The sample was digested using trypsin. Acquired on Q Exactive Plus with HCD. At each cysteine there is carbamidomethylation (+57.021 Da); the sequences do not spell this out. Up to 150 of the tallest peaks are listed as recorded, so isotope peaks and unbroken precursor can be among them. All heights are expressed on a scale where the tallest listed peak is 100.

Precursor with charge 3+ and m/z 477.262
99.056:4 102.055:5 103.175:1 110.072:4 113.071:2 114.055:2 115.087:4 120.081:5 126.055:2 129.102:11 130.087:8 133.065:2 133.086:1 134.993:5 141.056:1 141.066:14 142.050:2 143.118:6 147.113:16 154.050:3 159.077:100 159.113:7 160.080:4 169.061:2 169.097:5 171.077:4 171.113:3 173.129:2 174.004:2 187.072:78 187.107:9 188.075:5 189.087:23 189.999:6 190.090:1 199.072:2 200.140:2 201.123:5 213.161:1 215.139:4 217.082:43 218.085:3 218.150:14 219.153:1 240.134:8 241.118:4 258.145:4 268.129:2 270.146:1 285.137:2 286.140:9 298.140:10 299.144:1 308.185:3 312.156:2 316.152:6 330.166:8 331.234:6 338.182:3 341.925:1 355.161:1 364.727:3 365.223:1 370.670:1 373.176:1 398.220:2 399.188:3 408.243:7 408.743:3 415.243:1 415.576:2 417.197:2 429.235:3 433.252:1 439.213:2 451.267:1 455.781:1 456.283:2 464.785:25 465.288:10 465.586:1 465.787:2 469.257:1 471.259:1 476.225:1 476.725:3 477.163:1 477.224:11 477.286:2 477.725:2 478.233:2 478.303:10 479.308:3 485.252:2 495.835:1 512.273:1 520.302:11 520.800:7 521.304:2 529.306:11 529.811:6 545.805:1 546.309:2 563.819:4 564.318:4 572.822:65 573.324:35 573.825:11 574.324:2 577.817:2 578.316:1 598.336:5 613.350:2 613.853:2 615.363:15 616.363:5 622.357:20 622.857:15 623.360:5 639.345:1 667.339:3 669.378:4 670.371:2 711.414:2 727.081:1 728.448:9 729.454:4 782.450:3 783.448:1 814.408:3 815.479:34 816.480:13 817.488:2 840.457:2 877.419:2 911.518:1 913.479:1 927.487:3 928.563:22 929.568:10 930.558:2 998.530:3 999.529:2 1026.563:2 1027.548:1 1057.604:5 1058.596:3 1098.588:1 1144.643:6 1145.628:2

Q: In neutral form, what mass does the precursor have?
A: The expression (m/z − 1.00728) × 3 evaluates to 1428.764 Da.

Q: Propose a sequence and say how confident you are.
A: DAVSELSLHFLAK, 99%

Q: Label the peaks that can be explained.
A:
* 159.077 = a(2)
* 187.072 = b(2)
* 572.822 = y(10)^2+
* 217.082 = int SE
* 573.324 = y(10)^2+ isotope
* 815.479 = y(7)
* 464.785 = y(8)^2+
* 189.087 = int SE-CO
* 928.563 = y(8)
* 622.357 = y(11)^2+
* 147.113 = y(1)
* 615.363 = y(5)
* 622.857 = y(11)^2+ isotope
* 218.150 = y(2)
* 816.480 = y(7) isotope
* 529.306 = y(9)^2+
* 129.102 = y(1)-H2O
* 520.302 = y(9)-H2O^2+
* 573.825 = y(10)^2+ 2nd isotope
* 929.568 = y(8) isotope
* 465.288 = y(8)^2+ isotope
* 298.140 = int VSE-H2O
* 728.448 = y(6)
* 187.107 = int VS
* 286.140 = b(3)
* 130.087 = y(1)-NH3
* 330.166 = int SEL
* 159.113 = int VS-CO
* 408.243 = y(7)^2+
* 520.800 = y(9)-H2O^2+ isotope
* 143.118 = int AV-CO
* 316.152 = int VSE
* 1144.643 = y(10)
* 529.811 = y(9)^2+ isotope
* 331.234 = y(3)
* 616.363 = y(5) isotope
* 120.081 = imm F
* 623.360 = y(11)^2+ 2nd isotope
* 169.097 = int VS-H2O
* 598.336 = y(5)-NH3
* 102.055 = imm E
* 1057.604 = y(9)
* 188.075 = b(2) isotope
* 201.123 = y(2)-NH3
* 729.454 = y(6) isotope
* 563.819 = y(10)-H2O^2+
* 564.318 = y(10)-H2O^2+ isotope
* 110.072 = imm H
* 160.080 = a(2) isotope
* 258.145 = a(3)
* 429.235 = int VSEL
* 364.727 = y(6)^2+
* 408.743 = y(7)^2+ isotope
* 218.085 = int SE isotope
* 171.113 = int AV
* 338.182 = int SLH
* 308.185 = y(5)^2+
* 613.350 = y(11)-H2O^2+
* 398.220 = int LHF
* 285.137 = int HF
* 200.140 = y(2)-H2O
* 485.252 = int SLHF
* 613.853 = y(11)-H2O^2+ isotope
* 169.061 = b(2)-H2O
* 417.197 = int SELS
* 711.414 = y(6)-NH3
* 574.324 = y(10)^2+ 3rd isotope
* 465.787 = y(8)^2+ 2nd isotope
* 817.488 = y(7) 2nd isotope
* 415.576 = y(11)^3+ isotope
* 312.156 = int SEL-H2O
* 521.304 = y(9)-H2O^2+ 2nd isotope
* 456.283 = y(8)-H2O^2+ isotope
* 199.072 = int SE-H2O
* 268.129 = b(3)-H2O
* 455.781 = y(8)-H2O^2+
* 415.243 = y(11)^3+
* 469.257 = int HFLA
* 355.161 = b(4)-H2O
* 471.259 = precursor-H2O^3+
* 299.144 = int VSE-H2O isotope
* 373.176 = b(4)
* 451.267 = int LSLH
* 190.090 = int SE-CO isotope
* 219.153 = y(2) isotope